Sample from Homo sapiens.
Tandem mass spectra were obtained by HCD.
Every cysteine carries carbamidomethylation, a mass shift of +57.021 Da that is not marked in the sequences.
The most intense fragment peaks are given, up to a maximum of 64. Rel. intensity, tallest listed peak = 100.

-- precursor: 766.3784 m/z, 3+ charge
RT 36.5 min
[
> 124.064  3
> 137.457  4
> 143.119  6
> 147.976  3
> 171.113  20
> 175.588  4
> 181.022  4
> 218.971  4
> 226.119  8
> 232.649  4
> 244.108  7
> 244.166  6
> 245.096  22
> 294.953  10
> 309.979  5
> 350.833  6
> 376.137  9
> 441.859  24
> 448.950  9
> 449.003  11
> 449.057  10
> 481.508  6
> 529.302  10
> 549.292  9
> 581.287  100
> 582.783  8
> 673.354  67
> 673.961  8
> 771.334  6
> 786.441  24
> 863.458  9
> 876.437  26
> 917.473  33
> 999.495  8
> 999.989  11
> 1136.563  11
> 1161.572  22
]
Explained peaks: 244.17 y2 +PK, 529.30 y5 +PTS, 673.35 y7 +GS, 786.44 y8 +L, 917.47 y9 +M, 1161.57 y11 +PM(+15.99), 581.29 y11^2+, 999.50 y20^2+, 171.11 b2 +AV, 863.46 b9, 1136.56 b12 +GSE, 549.29 y11-64^2+, 143.12 a2, 226.12 internal PQ, 245.10 internal PM(+15.99), 376.14 internal PM(+15.99)M, 999.99 y20^2+ isotope
Possible sequences:
1. AVEPQGPALGSEPM(+15.99)MLGSPTSPK | 0.85
Mods: oxidation on M14; Formula: C98H161N25O34S2; Calculated mass: 2296.1079 Da; Protein's organism: Homo sapiens; Neutral mass: 2296.113 Da; Residues whose order the peaks leave open: A1-V2, P4-L9, G10-E12, P13-M14, G17-S18, P19-S21, P22-K23